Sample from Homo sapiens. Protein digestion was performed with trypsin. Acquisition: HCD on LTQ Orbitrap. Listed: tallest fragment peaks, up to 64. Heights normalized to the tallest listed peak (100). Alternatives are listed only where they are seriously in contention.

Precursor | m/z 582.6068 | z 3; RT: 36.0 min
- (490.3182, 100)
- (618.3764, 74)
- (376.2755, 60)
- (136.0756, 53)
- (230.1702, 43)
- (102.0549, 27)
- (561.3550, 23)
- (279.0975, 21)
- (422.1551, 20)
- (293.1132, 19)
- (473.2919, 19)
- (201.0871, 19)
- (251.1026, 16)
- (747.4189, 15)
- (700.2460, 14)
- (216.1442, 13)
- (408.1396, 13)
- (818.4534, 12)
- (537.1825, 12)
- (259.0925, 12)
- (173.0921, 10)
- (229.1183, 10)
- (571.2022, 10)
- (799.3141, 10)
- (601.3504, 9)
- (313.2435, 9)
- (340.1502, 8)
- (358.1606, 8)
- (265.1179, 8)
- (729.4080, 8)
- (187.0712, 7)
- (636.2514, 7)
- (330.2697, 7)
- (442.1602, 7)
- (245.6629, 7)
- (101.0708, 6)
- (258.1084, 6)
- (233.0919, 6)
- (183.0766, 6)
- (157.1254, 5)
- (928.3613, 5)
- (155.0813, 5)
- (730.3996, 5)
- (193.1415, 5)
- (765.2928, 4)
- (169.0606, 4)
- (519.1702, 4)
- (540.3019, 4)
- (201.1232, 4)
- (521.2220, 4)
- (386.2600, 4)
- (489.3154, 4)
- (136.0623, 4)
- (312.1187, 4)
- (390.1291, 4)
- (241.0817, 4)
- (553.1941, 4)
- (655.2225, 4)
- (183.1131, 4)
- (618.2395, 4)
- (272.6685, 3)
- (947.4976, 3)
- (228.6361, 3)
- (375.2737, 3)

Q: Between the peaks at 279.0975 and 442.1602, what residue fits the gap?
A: The step is 163.0627; tyrosine (Y) has residue mass 163.0633 and matches it.

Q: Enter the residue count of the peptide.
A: Its length is 13 residues.

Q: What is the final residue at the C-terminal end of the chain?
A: It is lysine (K).

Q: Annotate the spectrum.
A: y1+ at 376.2755; y2+ at 490.3182; y2++ at 245.6629; y3+ at 561.3550; y4+ at 618.3764; y5+ at 747.4189; y6+ at 818.4534; y7+ at 947.4976; b2+ at 279.0975; b3+ at 442.1602; b4+ at 571.2022; b5+ at 700.2460; b6+ at 799.3141; b7+ at 928.3613; y2-NH3+ at 473.2919; y3-NH3++ at 272.6685; y4-NH3+ at 601.3504; y5-H2O+ at 729.4080; y5-NH3+ at 730.3996; b4-H2O+ at 553.1941; a2+ at 251.1026; int(EG-H2O) at 169.0606; int(EA-CO) at 173.0921; int(EA-H2O) at 183.0766; int(EG) at 187.0712; int(EA) at 201.0871; int(EV-CO) at 201.1232; int(EV) at 229.1183; int(EE-H2O) at 241.0817; int(AEG) at 258.1084; int(EE) at 259.0925; int(YE-CO) at 265.1179; int(YE) at 293.1132; int(EEV-H2O) at 340.1502; int(EEV) at 358.1606; int(DYE-H2O) at 390.1291; int(DYE) at 408.1396; int(YEE) at 422.1551; int(YEEV) at 521.2220; int(DYEE) at 537.1825; immonium E at 102.0549; immonium Y at 136.0756; tag ion at 230.1702

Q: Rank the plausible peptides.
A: YDYEEVEAEGANK[+229.1629]
Match probability: 0.99